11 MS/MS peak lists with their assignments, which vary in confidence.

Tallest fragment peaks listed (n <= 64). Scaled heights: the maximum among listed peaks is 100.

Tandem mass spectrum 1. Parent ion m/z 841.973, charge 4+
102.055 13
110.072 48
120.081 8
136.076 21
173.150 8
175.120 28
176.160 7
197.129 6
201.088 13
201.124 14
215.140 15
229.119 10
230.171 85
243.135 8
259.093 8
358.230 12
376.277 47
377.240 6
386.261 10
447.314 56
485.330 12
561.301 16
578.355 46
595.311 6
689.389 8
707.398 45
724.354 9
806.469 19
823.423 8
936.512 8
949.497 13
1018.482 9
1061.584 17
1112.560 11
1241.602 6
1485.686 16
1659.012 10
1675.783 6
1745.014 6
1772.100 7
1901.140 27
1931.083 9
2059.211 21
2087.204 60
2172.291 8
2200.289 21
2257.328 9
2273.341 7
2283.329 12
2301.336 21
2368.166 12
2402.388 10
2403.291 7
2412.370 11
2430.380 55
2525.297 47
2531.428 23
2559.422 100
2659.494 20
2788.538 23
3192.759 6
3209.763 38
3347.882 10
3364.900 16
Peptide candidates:
1) (tmt)-QSLEEQK(tmt)K(tmt)LEGELTEEVEMAK(tmt), probability 0.99
Peaks accounted for: b16 at 2559.422, intact tag at 230.171, b12 at 2087.204, y2 at 447.314, b15 at 2430.380, y1 at 376.277, y3 at 578.355, y4 at 707.398, b10 at 1901.140, y16-H2O at 2531.428, b14 at 2301.336, b13 at 2200.289, a12 at 2059.211, y5 at 806.469, precursor at 3364.900, int. LT at 215.140, int. SL at 201.124, E immonium at 102.055, b14-H2O at 2283.329, b1 at 358.230, b15-H2O at 2412.370, a15 at 2402.388, int. EV at 229.119, b8 at 1659.012, y18^3 at 936.512, int. EE at 259.093, y4-H2O at 689.389, a13 at 2172.291, int. LE at 243.135, b9 at 1772.100, a14 at 2273.341, int. LT-H2O at 197.129

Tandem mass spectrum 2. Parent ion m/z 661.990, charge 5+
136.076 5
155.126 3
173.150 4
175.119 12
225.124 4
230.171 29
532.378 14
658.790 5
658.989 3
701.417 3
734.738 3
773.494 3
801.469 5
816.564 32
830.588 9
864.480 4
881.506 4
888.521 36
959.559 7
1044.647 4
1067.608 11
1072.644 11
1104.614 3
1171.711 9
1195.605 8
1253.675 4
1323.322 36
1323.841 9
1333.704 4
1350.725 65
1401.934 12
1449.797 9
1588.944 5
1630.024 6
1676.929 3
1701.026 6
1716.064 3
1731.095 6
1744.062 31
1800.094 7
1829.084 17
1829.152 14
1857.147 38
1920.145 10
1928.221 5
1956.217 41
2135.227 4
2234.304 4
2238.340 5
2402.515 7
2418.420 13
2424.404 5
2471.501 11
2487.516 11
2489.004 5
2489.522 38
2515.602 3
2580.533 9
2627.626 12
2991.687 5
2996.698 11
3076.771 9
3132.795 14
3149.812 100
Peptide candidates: not identified

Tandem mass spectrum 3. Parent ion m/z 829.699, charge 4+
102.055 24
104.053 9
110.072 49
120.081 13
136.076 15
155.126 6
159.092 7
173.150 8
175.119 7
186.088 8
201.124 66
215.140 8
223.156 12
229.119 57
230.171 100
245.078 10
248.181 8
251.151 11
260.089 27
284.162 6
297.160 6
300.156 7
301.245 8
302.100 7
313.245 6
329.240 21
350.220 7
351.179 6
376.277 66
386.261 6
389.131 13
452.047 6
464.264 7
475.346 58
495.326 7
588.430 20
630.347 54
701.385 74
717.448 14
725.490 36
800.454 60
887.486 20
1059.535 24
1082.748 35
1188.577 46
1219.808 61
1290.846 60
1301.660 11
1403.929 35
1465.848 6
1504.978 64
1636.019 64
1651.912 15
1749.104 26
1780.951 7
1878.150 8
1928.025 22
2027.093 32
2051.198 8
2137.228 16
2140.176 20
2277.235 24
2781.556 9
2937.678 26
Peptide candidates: unassigned

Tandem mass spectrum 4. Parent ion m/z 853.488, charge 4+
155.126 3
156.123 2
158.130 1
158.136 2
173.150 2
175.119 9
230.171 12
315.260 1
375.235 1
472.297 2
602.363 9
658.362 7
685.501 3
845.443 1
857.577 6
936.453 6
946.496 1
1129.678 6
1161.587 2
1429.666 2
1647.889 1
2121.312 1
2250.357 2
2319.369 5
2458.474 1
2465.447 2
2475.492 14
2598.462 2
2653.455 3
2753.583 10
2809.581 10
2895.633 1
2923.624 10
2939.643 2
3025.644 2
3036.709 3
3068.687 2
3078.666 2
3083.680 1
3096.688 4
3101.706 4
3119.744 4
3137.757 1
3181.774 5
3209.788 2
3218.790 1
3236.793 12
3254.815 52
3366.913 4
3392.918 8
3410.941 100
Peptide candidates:
1) (tmt)-SVGPLSK(tmt)RGFYLAFQDIGAC(cam)LAILSLR, probability 0.30
2) other, probability 0.70
Peaks accounted for: precursor at 3410.941, intact tag at 230.171, b23 at 2923.624, y1 at 175.119, b24 at 3036.709, y15 at 1647.889, b26-H2O at 3218.790, a23 at 2895.633, y3 at 375.235

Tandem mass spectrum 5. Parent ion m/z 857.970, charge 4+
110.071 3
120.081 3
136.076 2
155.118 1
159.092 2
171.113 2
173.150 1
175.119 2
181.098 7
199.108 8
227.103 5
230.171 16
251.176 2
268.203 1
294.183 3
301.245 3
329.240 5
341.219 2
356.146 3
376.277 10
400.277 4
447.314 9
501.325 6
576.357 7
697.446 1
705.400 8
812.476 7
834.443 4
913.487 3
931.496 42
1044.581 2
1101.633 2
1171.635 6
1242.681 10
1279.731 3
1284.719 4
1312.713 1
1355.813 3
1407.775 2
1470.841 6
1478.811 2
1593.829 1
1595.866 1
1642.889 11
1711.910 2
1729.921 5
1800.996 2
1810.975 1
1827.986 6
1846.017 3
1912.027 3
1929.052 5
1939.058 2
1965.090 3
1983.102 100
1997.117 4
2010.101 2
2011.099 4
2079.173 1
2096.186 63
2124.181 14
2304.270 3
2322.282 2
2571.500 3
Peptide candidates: no peptide assigned

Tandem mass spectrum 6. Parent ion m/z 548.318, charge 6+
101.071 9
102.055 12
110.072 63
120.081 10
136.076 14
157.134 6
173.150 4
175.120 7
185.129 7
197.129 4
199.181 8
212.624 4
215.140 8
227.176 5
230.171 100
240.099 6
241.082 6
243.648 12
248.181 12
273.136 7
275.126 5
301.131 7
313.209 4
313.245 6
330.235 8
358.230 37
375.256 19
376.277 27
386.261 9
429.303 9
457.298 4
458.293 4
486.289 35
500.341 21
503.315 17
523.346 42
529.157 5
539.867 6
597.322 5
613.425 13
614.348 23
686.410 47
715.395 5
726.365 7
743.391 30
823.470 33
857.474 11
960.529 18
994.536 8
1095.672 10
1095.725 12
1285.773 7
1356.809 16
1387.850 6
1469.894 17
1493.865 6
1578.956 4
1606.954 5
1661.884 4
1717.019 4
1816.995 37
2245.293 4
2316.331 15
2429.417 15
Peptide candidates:
1) (tmt)-QQQEILAAK(tmt)PWTK(tmt)DHHYFK(tmt), probability 0.99
Peaks accounted for: intact tag at 230.171, H immonium at 110.072, y3 at 686.410, y2 at 523.346, b1 at 358.230, y10 at 1816.995, b2 at 486.289, y4 at 823.470, b4 at 743.391, y1 at 376.277, b3 at 614.348, int. AAK(tmt) at 500.341, y5 at 960.529, y14 at 2429.417, y13 at 2316.331, Y immonium at 136.076, int. LAAK(tmt) at 613.425, E immonium at 102.055, int. PWTK(tmt)D at 857.474, F immonium at 120.081, int. AK(tmt) at 429.303, Q immonium at 101.071, int. PWTK(tmt)DH at 994.536, a1 at 330.235, int. IL-CO at 199.181, int. HY at 301.131, int. LA at 185.129, int. HY-CO at 273.136, b4-NH3 at 726.365, int. LA-CO at 157.134, a4 at 715.395, int. IL at 227.176, int. HH at 275.126, b3-NH3 at 597.322, y12 at 2245.293, a2 at 458.293

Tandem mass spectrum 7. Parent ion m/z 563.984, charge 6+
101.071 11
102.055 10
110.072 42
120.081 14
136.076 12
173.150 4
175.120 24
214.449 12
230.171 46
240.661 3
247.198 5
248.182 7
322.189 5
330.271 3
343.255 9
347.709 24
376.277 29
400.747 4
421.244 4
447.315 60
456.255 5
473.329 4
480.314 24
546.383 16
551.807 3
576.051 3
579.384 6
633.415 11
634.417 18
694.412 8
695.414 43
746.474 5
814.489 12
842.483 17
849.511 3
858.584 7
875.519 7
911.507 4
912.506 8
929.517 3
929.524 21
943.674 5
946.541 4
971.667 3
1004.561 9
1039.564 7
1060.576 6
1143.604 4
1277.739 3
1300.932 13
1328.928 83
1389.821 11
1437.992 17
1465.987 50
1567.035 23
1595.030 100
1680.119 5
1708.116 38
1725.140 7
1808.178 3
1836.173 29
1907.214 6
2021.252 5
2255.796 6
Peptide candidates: none found

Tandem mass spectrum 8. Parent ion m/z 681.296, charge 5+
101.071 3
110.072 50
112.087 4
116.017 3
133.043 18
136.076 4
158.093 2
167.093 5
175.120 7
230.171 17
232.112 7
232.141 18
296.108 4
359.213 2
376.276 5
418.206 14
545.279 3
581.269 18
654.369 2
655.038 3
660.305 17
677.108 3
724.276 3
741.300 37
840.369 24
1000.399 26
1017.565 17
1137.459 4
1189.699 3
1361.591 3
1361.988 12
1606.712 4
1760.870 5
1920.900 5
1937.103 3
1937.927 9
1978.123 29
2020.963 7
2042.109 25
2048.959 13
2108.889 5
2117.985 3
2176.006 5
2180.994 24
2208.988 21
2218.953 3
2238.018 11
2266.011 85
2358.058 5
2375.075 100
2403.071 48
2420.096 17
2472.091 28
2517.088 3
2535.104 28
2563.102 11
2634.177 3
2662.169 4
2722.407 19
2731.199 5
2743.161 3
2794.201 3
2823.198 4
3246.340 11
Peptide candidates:
1) (tmt)-EGEDK(tmt)PC(cam)SGRGEC(cam)QC(cam)GHC(cam)VC(cam)YGEGR, probability 0.99
Peaks accounted for: a17 at 2375.075, b16 at 2266.011, H immonium at 110.072, b17 at 2403.071, y6 at 741.300, a18 at 2535.104, y8 at 1000.399, y7 at 840.369, a15 at 2180.994, b15 at 2208.988, C(cam) immonium at 133.043, y2 at 232.141, y5 at 581.269, b4 at 660.305, b5 at 1017.565, intact tag at 230.171, y4 at 418.206, b14 at 2048.959, b18 at 2563.102, a16 at 2238.018, y1 at 175.120, a14 at 2020.963, b12 at 1760.870, b13 at 1920.900, Y immonium at 136.076, R-NH3 immonium at 112.087, y9 at 1137.459, b19 at 2662.169, y21 at 2743.161, Q immonium at 101.071, a19 at 2634.177, b3 at 545.279, y6-NH3 at 724.276, y1-NH3 at 158.093, b1 at 359.213

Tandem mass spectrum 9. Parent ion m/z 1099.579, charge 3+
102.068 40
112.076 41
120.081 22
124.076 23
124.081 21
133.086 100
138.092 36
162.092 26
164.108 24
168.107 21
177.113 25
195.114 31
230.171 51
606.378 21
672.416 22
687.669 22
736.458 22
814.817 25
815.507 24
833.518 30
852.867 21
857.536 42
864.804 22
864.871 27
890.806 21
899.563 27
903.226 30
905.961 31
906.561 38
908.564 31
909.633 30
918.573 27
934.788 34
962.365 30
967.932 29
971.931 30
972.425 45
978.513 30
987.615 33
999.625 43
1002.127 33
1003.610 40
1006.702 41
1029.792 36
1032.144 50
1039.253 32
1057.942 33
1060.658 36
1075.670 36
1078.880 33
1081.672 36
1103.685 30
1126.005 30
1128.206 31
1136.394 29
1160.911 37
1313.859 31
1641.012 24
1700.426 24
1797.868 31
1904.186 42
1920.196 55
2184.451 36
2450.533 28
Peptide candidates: unidentified

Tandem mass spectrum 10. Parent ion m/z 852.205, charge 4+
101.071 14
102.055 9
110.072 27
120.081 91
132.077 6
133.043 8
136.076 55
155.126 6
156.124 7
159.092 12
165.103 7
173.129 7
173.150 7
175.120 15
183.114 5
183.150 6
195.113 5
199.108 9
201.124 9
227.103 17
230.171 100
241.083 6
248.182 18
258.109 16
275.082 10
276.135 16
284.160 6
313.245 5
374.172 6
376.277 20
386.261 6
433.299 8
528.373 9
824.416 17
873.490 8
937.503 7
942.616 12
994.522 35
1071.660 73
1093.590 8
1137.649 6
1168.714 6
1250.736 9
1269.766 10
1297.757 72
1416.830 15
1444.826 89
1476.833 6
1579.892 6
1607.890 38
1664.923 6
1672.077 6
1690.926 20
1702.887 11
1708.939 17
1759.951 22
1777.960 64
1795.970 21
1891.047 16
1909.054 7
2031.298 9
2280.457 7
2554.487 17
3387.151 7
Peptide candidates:
1) (tmt)-NK(tmt)QLEPEFYTSLFQEVGLK(tmt)NC(cam)SS, probability 0.99
Peaks accounted for: intact tag at 230.171, F immonium at 120.081, b8 at 1444.826, b5 at 1071.660, b7 at 1297.757, b11-H2O at 1777.960, Y immonium at 136.076, b9 at 1607.890, y7 at 994.522, b11 at 1795.970, b10-H2O at 1690.926, b10 at 1708.939, y5 at 824.416, int. EP at 227.103, int. QE at 258.109, int. FQ at 276.135, b12-H2O at 1891.047, a8 at 1416.830, Q immonium at 101.071, b4 at 942.616, int. NC(cam) at 275.082, a7 at 1269.766, E immonium at 102.055, int. GLK(tmt) at 528.373, int. SL at 201.124, int. EP-CO at 199.108, y8 at 1093.590, C(cam) immonium at 133.043, b12 at 1909.054, int. SL-CO at 173.129, y6 at 937.503, int. PEF at 374.172, b6 at 1168.714, a9 at 1579.892, int. SL-H2O at 183.114

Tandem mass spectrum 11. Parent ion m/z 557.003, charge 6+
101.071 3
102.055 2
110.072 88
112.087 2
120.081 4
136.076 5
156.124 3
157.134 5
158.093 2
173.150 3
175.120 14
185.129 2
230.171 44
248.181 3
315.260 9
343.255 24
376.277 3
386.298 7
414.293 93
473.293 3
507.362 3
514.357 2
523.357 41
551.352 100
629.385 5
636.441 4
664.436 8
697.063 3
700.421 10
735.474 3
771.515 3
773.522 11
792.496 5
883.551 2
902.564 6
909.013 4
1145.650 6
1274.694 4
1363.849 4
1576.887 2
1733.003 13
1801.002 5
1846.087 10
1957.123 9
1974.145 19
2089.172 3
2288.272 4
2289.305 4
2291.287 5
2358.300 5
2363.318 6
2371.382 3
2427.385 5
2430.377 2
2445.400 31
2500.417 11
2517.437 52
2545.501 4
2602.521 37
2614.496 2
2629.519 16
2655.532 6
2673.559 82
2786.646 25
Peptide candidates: unknown

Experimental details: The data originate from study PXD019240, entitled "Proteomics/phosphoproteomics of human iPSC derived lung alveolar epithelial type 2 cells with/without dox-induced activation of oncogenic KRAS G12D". This one is from Homo sapiens. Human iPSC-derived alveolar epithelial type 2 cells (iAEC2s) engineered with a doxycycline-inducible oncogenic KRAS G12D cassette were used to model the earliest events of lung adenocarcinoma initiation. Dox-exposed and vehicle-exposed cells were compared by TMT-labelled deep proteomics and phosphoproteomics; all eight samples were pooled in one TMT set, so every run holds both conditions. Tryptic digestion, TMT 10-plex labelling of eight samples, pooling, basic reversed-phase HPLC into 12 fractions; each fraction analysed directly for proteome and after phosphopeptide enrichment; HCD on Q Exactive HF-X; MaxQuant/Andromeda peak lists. Digestion protease: trypsin. Acquisition instrument: Q Exactive HF-X. Multiply charged fragments may be listed at their singly charged m/z, since the data were charge-deconvoluted.